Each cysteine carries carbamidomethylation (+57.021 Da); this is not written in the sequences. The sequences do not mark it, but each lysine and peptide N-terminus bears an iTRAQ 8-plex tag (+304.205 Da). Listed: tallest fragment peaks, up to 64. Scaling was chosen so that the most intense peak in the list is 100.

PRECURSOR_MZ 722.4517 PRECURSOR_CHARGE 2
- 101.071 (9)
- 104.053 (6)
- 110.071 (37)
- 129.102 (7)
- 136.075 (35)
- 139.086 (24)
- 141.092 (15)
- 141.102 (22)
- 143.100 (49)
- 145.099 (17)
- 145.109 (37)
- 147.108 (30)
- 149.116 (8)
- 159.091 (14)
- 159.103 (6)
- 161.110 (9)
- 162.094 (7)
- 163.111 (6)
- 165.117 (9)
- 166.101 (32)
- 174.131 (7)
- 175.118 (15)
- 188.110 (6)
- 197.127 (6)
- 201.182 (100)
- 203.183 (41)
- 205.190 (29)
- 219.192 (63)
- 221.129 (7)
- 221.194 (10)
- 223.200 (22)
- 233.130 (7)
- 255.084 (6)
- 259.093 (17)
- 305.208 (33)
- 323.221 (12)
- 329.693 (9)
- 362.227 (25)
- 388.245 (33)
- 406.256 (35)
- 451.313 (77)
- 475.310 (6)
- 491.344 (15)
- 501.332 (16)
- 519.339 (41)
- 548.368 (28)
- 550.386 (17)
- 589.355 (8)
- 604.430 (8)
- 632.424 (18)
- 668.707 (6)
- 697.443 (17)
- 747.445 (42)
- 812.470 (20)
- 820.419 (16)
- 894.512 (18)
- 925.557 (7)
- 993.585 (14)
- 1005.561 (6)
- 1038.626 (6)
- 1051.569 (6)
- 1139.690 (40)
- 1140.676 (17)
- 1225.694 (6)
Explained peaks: 305.208 intact tag; 406.256 b_1; 451.313 y_1; 491.344 a_2; 501.332 b_2-H2O; 519.339 b_2; 550.386 y_2; 604.430 a_3; 632.424 b_3; 697.443 y_3; 747.445 b_4; 812.470 y_4; 894.512 b_5; 925.557 y_5; 993.585 b_6; 1038.626 y_6
Match: TLIDFVK - 99%
Calculated mass: 1442.8958 Da; Error: -4.8 ppm; Share of listed intensity explained: 29%; Cleavages seen: 6 of 6; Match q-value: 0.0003; Order not shown by the fragments: none

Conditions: Digestion protease: trypsin. MS/MS acquired on Q Exactive.